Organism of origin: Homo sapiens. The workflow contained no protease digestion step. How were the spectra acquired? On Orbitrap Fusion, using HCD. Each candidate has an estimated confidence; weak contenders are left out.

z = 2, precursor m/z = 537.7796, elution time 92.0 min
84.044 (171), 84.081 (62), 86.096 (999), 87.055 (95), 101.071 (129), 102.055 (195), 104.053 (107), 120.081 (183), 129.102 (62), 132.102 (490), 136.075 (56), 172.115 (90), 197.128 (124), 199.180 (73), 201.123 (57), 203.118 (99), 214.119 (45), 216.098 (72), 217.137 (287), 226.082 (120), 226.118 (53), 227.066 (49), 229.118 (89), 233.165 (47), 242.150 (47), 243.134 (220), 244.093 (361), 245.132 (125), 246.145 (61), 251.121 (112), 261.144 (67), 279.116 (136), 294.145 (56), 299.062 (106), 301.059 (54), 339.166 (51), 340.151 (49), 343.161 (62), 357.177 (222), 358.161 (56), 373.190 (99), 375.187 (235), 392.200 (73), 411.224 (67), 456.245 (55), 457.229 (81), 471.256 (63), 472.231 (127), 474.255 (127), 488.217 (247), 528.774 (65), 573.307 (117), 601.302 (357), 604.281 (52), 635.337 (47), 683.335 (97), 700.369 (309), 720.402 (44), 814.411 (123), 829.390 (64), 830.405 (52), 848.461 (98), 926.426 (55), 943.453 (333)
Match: MLQDIVNEI [99%]
PTMs: none
Molecular formula: C46H79N11O16S
Monoisotopic mass: 1073.5427 Da
Backbone bonds with an ion: 7 of 8
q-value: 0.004
Protein match: Zinc finger MYM-type protein 1 (ZMYM1, Q5SVZ6)
Protein positions: 629-637
Precursor neutral mass: 1073.545 Da
Order not fixed by the main ion series: M1-L2
Peak annotations:
84.044 → immonium E-18
86.096 → immonium L/I
87.055 → immonium N
101.071 → immonium Q
102.055 → immonium E
104.053 → immonium M
132.102 → y1
201.123 → int(DI-28)
214.119 → int(VN)
216.098 → int(QD-28)
217.137 → a2
229.118 → int(DI)
242.150 → int(LQ)
243.134 → y2-18
244.093 → int(QD)
245.132 → b2
261.144 → y2
343.161 → int(VNE)
357.177 → y3-18
358.161 → y3-17
373.190 → b3
375.187 → y3
456.245 → y4-18
457.229 → y4-17
474.255 → y4
488.217 → b4
528.774 → prec-18(2+)
573.307 → a5
601.302 → b5
700.369 → b6
814.411 → b7
926.426 → b8-17
943.453 → b8